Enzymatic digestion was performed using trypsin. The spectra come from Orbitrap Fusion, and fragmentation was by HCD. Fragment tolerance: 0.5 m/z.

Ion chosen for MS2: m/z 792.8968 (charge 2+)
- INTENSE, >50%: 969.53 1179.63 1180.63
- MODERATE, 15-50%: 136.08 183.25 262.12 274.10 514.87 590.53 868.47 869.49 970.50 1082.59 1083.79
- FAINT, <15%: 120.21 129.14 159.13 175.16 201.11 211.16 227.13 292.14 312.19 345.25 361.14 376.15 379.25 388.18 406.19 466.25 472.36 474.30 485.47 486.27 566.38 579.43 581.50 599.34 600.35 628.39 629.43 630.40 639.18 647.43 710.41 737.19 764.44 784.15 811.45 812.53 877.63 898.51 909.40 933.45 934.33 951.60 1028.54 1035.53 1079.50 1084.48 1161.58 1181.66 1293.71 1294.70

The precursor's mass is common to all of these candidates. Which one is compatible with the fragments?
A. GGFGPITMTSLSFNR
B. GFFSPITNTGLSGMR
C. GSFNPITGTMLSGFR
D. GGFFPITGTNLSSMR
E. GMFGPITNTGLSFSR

(C)

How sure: 99%
Fragment assignments:
mz,ion
120.21,immonium F
175.16,y1
274.10,b3-H2O
292.14,b3
361.14,y3-H2O
379.25,y3
388.18,b4-H2O
406.19,b4
466.25,y4
485.47,y9 2+
486.27,b5-NH3
579.43,y5
581.50,y11-H2O 2+
590.53,y11 2+
599.34,b6-NH3
647.43,y12 2+
710.41,y6
764.44,y14 2+
784.15,precursor-H2O 2+
811.45,y7
812.53,y7 M+1
868.47,y8
869.49,y8 M+1
951.60,y9-H2O
969.53,y9
970.50,y9 M+1
1082.59,y10
1161.58,y11-H2O
1179.63,y11
1180.63,y11 M+1
1293.71,y12
1294.70,y12 M+1